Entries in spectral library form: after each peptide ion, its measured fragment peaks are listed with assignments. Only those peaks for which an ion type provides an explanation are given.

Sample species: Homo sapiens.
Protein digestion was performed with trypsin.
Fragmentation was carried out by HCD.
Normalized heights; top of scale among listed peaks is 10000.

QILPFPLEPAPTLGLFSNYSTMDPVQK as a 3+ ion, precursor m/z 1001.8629
101.0718;635 = a1,
120.0815;3696 = imm F,
129.1028;744 = y1-H2O,
130.0869;895 = y1-NH3,
136.0763;1252 = imm Y,
147.1136;1412 = y1,
169.0980;707 = int PA,
169.1343;767 = int PV-CO,
171.1131;869 = int LG,
181.0979;963 = int PT-H2O,
183.1499;728 = int LP-CO,
197.1295;1094 = int PV,
199.1089;864 = int PT,
211.1446;990 = int LP,
214.1557;2803 = a2,
217.1345;1736 = int PF-CO,
242.1508;4329 = b2,
245.1301;1104 = int PF,
257.1614;1053 = y2-H2O,
258.1451;1508 = y2-NH3,
275.1722;2068 = y2,
325.1888;1421 = int PVQ,
337.2239;1226 = b3-H2O,
340.1873;2217 = int PLE,
355.2349;3252 = b3,
369.2148;1304 = int PTLG,
455.2655;674 = int LPFP,
471.2949;10000 = y4,
480.2820;467 = int PAPTL,
508.2800;1064 = int PLEPA,
537.3060;979 = int PAPTLG,
581.3396;571 = b5-H2O,
582.3356;680 = b5-NH3,
584.3088;2341 = int PFPLE,
586.3208;2502 = y5,
599.3569;1841 = b5,
717.3616;995 = y6,
809.4964;708 = b7,
818.4128;1394 = y7,
905.4424;4187 = y8,
938.5406;2866 = b8,
949.4725;649 = y17++,
1033.5164;519 = y19++,
1068.5037;1652 = y9,
1106.6307;1981 = b10,
1182.5513;1415 = y10,
1252.5641;589 = y11-NH3,
1269.5815;2629 = y11,
1416.6516;1920 = y12,
1474.8301;900 = b14,
1475.8352;1017 = b14 isotope,
1586.7617;941 = y14
Estimated confidence: high, 99%

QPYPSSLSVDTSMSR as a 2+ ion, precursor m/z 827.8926
136.0762;2248 = imm Y,
175.1197;595 = y1,
209.0926;435 = b2-NH3,
348.1569;555 = int YPS,
372.1513;719 = b3-NH3,
469.2123;986 = b4-NH3,
556.2368;1767 = b5-NH3,
581.2745;1057 = y5,
624.8039;646 = y12-H2O++,
633.8038;5324 = y12++,
696.2990;4213 = y6,
715.3348;1034 = y13++,
795.3740;2086 = y7,
882.4006;10000 = y8,
995.4781;4485 = y9,
1082.5170;2958 = y10,
1169.5400;2643 = y11,
1266.5924;1064 = y12
Estimated confidence: high, 99%

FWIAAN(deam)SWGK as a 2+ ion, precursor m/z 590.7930
120.0810;6364 = imm F,
129.1026;1140 = y1-H2O,
130.0866;479 = y1-NH3,
147.1133;1015 = y1,
157.1341;378 = int IA-CO,
159.0921;3909 = imm W,
185.1289;672 = int IA,
186.1243;486 = y2-H2O,
204.1347;3654 = y2,
272.1754;2203 = int WI-CO,
274.1046;313 = int AN(deam)S,
274.1200;383 = int SW,
300.1710;469 = int WI,
306.1607;10000 = a2,
334.1556;9044 = b2,
345.1402;438 = int AAN(deam)S,
371.2106;293 = int WIA,
373.1880;450 = y3-NH3,
390.2144;4709 = y3,
447.2410;327 = b3,
460.1826;367 = int AN(deam)SW,
477.2463;4844 = y4,
574.2631;370 = y5-H2O,
575.2460;387 = y5-NH3,
645.3004;486 = y6-H2O,
663.3107;3409 = y6,
716.3389;492 = y7-H2O,
734.3483;5276 = y7,
829.4222;379 = y8-H2O,
847.4325;4056 = y8
Estimated confidence: high, 99%

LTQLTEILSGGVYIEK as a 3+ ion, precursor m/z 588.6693
129.1036;803 = y1-H2O,
130.0873;367 = y1-NH3,
136.0770;1538 = imm Y,
147.1140;905 = y1,
187.1456;1222 = a2,
197.1299;1559 = b2-H2O,
201.1248;309 = int LS,
202.0836;408 = int SGG,
214.1193;330 = int GGV,
215.1407;1505 = b2,
230.1148;1281 = int TQ,
231.0985;944 = int TE,
242.1513;363 = int QL,
243.1362;442 = int EI,
249.1614;779 = int YI-CO,
258.1470;1646 = y2-H2O,
276.1577;1571 = y2,
277.1575;468 = int YI,
301.1518;1257 = int SGGV,
320.1625;732 = int GVY,
325.1895;1837 = b3-H2O,
326.1713;1466 = b3-NH3,
343.1999;2041 = b3,
344.1841;1226 = int LTE,
377.1831;794 = int GGVY,
389.2420;1736 = y3,
439.2567;371 = b4-NH3,
456.2848;906 = b4,
539.3213;713 = b5-H2O,
540.3089;420 = b5-NH3,
552.3047;3135 = y4,
557.3353;429 = b5,
668.3655;3313 = b6-H2O,
686.3741;2585 = b6,
708.3998;2876 = y6,
765.4188;5498 = y7,
781.4496;1236 = b7-H2O,
799.4601;1500 = b7,
852.4517;10000 = y8,
947.5245;341 = y9-H2O,
965.5396;1636 = y9
Estimated confidence: high, 99%

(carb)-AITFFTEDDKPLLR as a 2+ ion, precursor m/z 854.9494
120.0807;1541 = imm F,
175.1189;2325 = y1,
187.1440;549 = int IT-CO,
197.1287;694 = int IT-H2O,
200.1393;1368 = a2,
215.1386;763 = int IT,
221.1284;2585 = int TF-CO,
228.1342;5112 = b2,
231.1131;654 = int TF-H2O,
249.1233;2258 = int TF,
267.1493;930 = int FF-CO,
295.1438;557 = int FF,
311.1713;10000 = b3-H2O,
329.1818;3635 = b3,
396.1914;883 = int TFF,
458.2392;3086 = b4-H2O,
476.2509;551 = b4,
481.3120;560 = y4-NH3,
498.3396;4299 = y4,
543.7921;1379 = y9++,
617.3262;1680 = y10++,
626.4346;9155 = y5,
690.8604;862 = y11++,
741.3855;571 = y12++,
741.4609;2756 = y6,
985.5316;2986 = y8,
1068.5648;497 = y9-H2O,
1086.5785;7500 = y9,
1215.6394;435 = y10-H2O,
1216.6268;573 = y10-NH3,
1233.6466;6938 = y10,
1380.7153;3989 = y11,
1481.7620;3179 = y12
Estimated confidence: high, 99%

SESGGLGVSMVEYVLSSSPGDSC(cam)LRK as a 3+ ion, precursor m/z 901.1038
102.0560;1838 = imm E,
129.1030;3089 = y1-H2O,
136.0762;7741 = imm Y,
147.1131;2286 = y1,
189.0876;8995 = a2,
202.0825;1693 = int SGG,
217.0830;9362 = b2,
229.1192;1959 = int VE,
304.1152;2087 = b3,
315.1688;1463 = int SGGL,
400.1483;2221 = b5-H2O,
466.7344;1556 = y8++,
513.2345;1421 = b6-H2O,
570.2513;867 = b7-H2O,
663.3589;2077 = y5,
932.4651;5324 = y8,
964.4610;964 = y17++,
1007.9839;7475 = y18++,
1019.4975;3030 = y9,
1057.5179;2985 = y19++,
1086.0319;10000 = y20++,
1106.5345;3044 = y10,
1142.5562;1664 = y21++,
1193.5598;6380 = y11,
1199.5839;2344 = y23++,
1243.1196;4365 = y24++,
1306.6450;4436 = y12,
1405.6978;1910 = y13,
1697.8412;898 = y15
Estimated confidence: high, 99%